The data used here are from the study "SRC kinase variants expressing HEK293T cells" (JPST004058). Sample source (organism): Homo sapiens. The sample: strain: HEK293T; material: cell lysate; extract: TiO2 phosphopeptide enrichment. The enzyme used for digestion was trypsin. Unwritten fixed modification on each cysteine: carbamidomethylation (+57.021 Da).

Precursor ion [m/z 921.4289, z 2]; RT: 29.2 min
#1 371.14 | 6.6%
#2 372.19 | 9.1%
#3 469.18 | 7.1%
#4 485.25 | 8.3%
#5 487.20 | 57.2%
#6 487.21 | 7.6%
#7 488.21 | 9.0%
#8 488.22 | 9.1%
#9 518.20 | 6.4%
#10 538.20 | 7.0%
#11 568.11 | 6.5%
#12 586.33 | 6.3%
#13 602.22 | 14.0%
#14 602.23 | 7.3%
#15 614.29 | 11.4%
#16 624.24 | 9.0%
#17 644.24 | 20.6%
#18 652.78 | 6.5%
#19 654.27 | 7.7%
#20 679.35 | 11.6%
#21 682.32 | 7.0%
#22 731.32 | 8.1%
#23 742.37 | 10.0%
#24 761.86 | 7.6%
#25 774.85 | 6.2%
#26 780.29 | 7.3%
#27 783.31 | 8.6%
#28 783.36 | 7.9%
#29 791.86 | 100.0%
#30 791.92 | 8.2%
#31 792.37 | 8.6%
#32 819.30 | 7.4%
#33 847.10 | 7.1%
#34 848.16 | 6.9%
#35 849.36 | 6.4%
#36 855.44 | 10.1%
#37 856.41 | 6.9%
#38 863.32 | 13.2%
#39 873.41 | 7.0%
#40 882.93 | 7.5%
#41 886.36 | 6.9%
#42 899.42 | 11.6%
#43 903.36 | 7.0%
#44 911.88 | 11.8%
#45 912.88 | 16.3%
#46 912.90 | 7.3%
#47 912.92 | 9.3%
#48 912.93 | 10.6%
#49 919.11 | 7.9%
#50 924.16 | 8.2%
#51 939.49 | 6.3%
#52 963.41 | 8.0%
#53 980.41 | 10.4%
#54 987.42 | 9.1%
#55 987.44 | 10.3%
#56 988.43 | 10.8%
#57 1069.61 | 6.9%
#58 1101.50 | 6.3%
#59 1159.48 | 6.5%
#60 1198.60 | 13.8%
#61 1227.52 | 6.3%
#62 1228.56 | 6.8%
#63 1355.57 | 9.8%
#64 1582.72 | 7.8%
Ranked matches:
- MKPQEQLTLEPY[Phospho]ER (almost certain)
Matched intensity: 32%; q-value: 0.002; Source protein: rRNA 2'-O-methyltransferase fibrillarin (FBL, P22087); Residues: 291-304; Taxon: Homo sapiens; Observed mass: 1840.843 Da; Peptide ends: one end was not made by the enzyme
Labelled peaks:
791.86  y12^2
644.24  y4
1198.60  b10
614.29  b5
855.44  b7
742.37  b6
912.92  precursor-NH3^2
987.42  y7
485.25  b4
783.36  y12-NH3^2
1582.72  y12
886.36  y6
1228.56  y9